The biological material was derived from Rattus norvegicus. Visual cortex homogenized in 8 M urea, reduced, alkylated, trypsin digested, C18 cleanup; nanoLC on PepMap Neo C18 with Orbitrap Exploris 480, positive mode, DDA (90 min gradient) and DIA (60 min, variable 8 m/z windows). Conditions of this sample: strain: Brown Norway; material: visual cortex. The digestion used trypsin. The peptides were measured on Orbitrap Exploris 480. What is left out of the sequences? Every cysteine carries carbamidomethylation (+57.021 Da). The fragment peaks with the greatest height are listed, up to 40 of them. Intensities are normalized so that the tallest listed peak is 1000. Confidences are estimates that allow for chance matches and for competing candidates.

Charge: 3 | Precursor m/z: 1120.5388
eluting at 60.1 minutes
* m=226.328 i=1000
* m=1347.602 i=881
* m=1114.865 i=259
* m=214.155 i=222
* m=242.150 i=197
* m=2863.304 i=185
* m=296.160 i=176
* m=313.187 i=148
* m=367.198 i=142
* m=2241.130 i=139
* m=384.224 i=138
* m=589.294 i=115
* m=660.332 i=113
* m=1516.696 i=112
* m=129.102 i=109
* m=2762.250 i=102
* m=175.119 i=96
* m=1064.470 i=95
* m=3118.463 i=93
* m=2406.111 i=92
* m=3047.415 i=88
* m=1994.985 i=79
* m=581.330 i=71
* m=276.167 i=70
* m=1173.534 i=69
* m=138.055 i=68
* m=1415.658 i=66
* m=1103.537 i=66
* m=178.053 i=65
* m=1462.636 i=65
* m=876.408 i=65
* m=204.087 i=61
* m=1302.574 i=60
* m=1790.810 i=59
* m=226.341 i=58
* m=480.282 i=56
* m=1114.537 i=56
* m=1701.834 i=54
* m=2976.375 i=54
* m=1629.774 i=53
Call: QLAALTLEDEEEVKKEADPGETSSEAPSETR
How sure: highly likely, 90%
PTMs: none | Calculated monoisotopic mass: 3358.5900 Da | Precursor mass error: +1.4 ppm | Cleavages seen: 13 of 30 | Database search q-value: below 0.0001 | Source protein: 1-phosphatidylinositol 4,5-bisphosphate phosphodiesterase beta-1 (Plcb1, P10687) | Residues: 826-856 | Order not fixed by the main ion series: Q1-L2, L7-K14, K15-A17, P19-S23, S24-E25, P27-E29
Ions assigned: y1 at 175.119 | y2 at 276.167 | y5 at 589.294 | y6 at 660.332 | y8 at 876.408 | y13 at 1347.602 | y14 at 1462.636 | y17 at 1790.810 | y25 at 2762.250 | y26 at 2863.304 | y27 at 2976.375 | y28 at 3047.415 | y29 at 3118.463 | b2 at 242.150 | b3 at 313.187 | b4 at 384.224 | b3-NH3 at 296.160 | b4-NH3 at 367.198 | b5-NH3 at 480.282 | b6-NH3 at 581.330 | b18-H2O at 1994.985 | a2 at 214.155 | precursor-H2O 3+ at 1114.537 | precursor-NH3 3+ at 1114.865